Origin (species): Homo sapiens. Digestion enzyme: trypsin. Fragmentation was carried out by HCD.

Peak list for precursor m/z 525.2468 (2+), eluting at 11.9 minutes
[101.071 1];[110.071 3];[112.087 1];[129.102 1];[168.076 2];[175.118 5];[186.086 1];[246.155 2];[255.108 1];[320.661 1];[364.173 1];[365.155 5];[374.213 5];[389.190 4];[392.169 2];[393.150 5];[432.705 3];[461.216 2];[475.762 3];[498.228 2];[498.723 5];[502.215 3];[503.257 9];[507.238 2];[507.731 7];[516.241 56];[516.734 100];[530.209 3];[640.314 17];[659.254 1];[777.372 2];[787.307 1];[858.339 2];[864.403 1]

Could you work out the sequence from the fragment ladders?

The neutral mass calculated from the precursor m/z 525.2468 and charge 2+ is 1048.479 Da.

y series (read from the C-terminus; start 19.018, water plus a proton):
y1 175.118: +156.100 = R
y2 246.155: +71.037 = A
y3 374.213: +128.058 = Q
y4 503.257: +129.044 = E
y5 640.314: +137.057 = H
y6 777.372: +137.058 = H
y7 864.403: +87.031 = S
From the final y ion to the full peptide (MH+): 185.08 = a gap that could be A + N, or G + Q

Sequence with mass gaps: (185.08 Da)SHHEQAR.

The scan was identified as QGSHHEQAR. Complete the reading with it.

QG accounts for the 185.08 gap (calc. 185.080).
Calculated mass 1048.480 Da; observed 1048.479 Da.

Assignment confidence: high, 99%
Fragment annotation: 101.071 = a1, 110.071 = imm(H), 112.087 = imm(R-NH3), 168.076 = b2-H2O, 175.118 = y1, 186.086 = b2, 246.155 = y2, 255.108 = b3-H2O, 320.661 = y5++, 374.213 = y3, 389.190 = y6++, 392.169 = b4-H2O, 393.150 = b4-NH3, 432.705 = y7++, 461.216 = y8++, 503.257 = y4, 516.241 = p-H2O++, 516.734 = p-NH3++, 530.209 = b5-NH3, 640.314 = y5, 659.254 = b6-NH3, 777.372 = y6, 787.307 = b7-NH3, 858.339 = b8-NH3, 864.403 = y7